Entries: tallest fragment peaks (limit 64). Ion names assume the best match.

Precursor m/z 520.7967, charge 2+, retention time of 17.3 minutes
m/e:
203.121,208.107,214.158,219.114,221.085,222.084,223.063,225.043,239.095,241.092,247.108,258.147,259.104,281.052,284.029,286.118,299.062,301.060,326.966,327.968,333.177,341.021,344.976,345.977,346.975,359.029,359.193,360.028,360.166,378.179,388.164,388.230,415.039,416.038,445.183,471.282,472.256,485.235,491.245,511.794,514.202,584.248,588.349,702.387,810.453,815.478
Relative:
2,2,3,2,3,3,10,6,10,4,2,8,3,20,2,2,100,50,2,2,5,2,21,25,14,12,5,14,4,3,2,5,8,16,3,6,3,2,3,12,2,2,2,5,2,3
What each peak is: y4 = 388.230; y5 +K(+72.02) = 588.349; y6 +N = 702.387; y7 +I = 815.478; b2-H2O = 208.107; p-H2O(2+) = 511.794
Peptide matches:
#1 QPINK(+72.02)GGVR (0.40)
Precursor neutral mass: 1039.579 Da

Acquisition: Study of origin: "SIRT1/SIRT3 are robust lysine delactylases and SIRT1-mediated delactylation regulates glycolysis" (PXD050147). The sample is from Homo sapiens. Experimental condition: strain: HepG2; material: cells; health: hepatoblastoma; genotype: SIRT1 knockout; extract: lysine lactylation peptide enrichment (pan anti-Kla). Proteins were cut into peptides with trypsin. Measured on Q Exactive HF (HCD).